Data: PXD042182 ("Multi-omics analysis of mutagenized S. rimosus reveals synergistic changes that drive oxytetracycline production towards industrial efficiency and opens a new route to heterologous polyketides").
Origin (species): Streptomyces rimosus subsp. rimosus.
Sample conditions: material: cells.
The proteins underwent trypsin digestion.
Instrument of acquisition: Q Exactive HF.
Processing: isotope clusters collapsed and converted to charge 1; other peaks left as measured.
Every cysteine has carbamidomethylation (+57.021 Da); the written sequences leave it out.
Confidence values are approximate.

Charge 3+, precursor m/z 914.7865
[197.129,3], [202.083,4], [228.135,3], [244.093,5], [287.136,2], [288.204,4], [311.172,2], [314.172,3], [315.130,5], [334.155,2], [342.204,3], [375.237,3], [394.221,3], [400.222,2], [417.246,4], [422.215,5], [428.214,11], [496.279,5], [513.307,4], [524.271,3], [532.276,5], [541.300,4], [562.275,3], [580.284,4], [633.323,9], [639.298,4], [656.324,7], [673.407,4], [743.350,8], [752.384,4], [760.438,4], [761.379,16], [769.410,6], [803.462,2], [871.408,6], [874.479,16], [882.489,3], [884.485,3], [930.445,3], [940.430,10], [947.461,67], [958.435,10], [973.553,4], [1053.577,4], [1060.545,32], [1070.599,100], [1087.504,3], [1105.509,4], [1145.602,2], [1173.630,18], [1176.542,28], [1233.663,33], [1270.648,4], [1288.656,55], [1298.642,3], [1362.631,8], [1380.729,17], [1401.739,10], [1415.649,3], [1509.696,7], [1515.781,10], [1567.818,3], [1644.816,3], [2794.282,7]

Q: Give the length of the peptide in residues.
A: 25 amino acid residues.

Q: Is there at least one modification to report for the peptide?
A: No.

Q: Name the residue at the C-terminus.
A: Arginine, R.

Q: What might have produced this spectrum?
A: GGAHVSAYQSFAWFYPVNSGQISIR 99%

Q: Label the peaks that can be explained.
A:
ion	m/z
y2+	288.204
y3+	375.237
y6+	673.407
y7+	760.438
y8+	874.479
y9+	973.553
y10+	1070.599
y11+	1233.663
y12+	1380.729
b5+	422.215
b7+	580.284
b8+	743.350
b9+	871.408
b10+	958.435
b11+	1105.509
b12+	1176.542
b13+	1362.631
b14+	1509.696
y10-NH3+	1053.577
b7-H2O+	562.275
b10-H2O+	940.430
b11-H2O+	1087.504
a5+	394.221
a10+	930.445
internal PV	197.129
internal NS	202.083
internal PVN	311.172
internal WF	334.155

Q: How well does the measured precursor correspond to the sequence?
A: That is an error of +1.0 ppm, since the calculated m/z is 914.7856.

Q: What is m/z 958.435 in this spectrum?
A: The signal at m/z 958.435 corresponds to b10+, namely the first 10 residues (GGAHVSAYQS), charge 1+.

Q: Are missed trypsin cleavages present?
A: Missed cleavages: none.

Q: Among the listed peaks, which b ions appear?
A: b5, b7, b8, b9, b10, b11, b12, b13 and b14.